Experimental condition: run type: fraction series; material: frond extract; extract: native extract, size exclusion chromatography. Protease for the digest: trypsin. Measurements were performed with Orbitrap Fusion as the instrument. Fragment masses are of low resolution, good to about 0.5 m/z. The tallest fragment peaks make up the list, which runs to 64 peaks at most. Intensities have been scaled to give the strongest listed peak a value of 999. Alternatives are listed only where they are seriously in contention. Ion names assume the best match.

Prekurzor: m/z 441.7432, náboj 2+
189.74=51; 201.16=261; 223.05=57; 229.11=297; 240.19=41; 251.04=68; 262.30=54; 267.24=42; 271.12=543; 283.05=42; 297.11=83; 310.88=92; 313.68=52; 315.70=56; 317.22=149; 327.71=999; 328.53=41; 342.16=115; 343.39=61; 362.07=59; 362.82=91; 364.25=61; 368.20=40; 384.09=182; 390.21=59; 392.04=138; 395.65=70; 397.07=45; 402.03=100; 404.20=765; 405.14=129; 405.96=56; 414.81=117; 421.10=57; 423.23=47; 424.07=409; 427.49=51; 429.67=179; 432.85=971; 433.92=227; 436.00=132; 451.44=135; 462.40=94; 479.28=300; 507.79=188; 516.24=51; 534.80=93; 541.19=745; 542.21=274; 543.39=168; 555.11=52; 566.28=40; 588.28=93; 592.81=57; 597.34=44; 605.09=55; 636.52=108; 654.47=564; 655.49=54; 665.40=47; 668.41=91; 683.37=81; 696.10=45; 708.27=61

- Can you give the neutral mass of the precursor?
  The neutral mass is 881.472 Da, from (m/z − 1.00728) × 2.

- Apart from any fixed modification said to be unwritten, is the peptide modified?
  No, none.

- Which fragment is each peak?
  m/z 317.22: y3+ +AAR
m/z 404.20: y4+ +S
m/z 541.19: y5+ +H
m/z 271.12: y5++
m/z 654.47: y6+ +I
m/z 327.71: y6++
m/z 229.11: b2+ +DI
m/z 342.16: b3+ +I
m/z 479.28: b4+ +H
m/z 566.28: b5+ +S
m/z 708.27: b7+ +AA
m/z 201.16: a2+
m/z 432.85: parent-H2O++
m/z 405.14: y4+ isotope
m/z 542.21: y5+ isotope
m/z 655.49: y6+ isotope

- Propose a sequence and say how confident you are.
  DIIHSAAR, 99%

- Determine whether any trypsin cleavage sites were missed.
  No site was missed.

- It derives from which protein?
  (S)-2-hydroxy-acid oxidase (KP509_30G034800, A0A8T2R368), residues 361 to 368.

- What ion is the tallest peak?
  The annotation at m/z 327.71 is y6++, which stands for the last 6 residues (IHSAAR), charge 2+.

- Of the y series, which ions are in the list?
  y3, y4, y5 and y6.